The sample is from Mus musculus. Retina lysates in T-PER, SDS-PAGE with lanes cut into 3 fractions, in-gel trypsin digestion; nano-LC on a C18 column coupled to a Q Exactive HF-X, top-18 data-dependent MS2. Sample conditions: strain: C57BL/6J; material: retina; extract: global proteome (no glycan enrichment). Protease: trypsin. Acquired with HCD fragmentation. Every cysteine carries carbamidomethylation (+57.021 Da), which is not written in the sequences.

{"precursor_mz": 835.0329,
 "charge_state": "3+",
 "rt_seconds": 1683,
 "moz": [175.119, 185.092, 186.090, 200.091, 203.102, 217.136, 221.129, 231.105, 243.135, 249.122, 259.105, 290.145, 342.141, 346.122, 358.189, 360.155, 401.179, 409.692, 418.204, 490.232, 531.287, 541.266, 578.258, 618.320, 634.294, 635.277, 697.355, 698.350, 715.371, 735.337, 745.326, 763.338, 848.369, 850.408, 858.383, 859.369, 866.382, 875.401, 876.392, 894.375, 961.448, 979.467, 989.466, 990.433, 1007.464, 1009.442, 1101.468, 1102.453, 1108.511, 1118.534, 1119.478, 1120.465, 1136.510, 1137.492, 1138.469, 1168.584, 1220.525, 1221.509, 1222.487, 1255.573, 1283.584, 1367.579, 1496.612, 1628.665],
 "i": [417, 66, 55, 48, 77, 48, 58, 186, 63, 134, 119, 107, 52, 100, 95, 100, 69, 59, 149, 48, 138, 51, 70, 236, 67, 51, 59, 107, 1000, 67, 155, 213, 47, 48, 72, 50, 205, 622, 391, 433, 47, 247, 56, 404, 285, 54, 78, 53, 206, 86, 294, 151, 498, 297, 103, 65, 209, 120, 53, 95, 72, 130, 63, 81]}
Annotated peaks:
  175.12 y1
  290.15 y2
  418.20 y3
  531.29 y4
  618.32 y5
  715.37 y6
  358.19 y6++
  875.40 y7
  990.43 y8
  1119.48 y9
  1220.53 y10
  1367.58 y11
  1496.61 y12
  578.26 b4
  635.28 b5
  763.34 b6
  894.38 b7
  1007.46 b8
  1136.51 b9
  1283.58 b10
  1628.67 b13
  401.18 y3-NH3
  697.36 y6-H2O
  698.35 y6-NH3
  858.38 y7-NH3
  1101.47 y9-H2O
  1102.45 y9-NH3
  745.33 b6-H2O
  989.47 b8-H2O
  735.34 a6
  866.38 a7
  979.47 a8
  1108.51 a9
  1255.57 a10
  185.09 int(PS)
  221.13 int(FT-CO)
  243.14 int(IE)
  249.12 int(FT)
  346.12 int(TED)
What it could be:
1. EEYRGQMIEFTEDCPSLQDR 0.99
Modified residues: only the fixed ones | Molecular formula: C104H159N29O39S2 | Precursor error: -0.9 ppm | Explained intensity: 75% | Bonds covered: 16 of 19 | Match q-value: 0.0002 | Source protein: Gamma-crystallin D (Crygd, P04342) | Taxon: Mus musculus | Stretches of unproven order: E1-R4